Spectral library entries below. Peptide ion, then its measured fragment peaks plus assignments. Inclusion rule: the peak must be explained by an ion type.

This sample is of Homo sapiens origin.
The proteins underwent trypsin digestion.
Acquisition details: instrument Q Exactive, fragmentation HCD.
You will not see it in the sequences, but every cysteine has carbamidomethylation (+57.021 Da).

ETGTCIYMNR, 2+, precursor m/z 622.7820
86.097 45 Imm-L/I
102.056 19 a1+
104.054 19 Imm-M
133.045 15 Imm-C(cam)
136.077 18 Imm-Y
175.121 41 y1+
203.105 18 a2+
213.089 14 b2-H2O+
289.167 20 y2+
371.159 19 b4-H2O+
420.208 33 y3+
583.272 100 y4+
696.361 46 y5+
856.388 50 y6+
1014.464 34 y8+
How sure: secure, 99%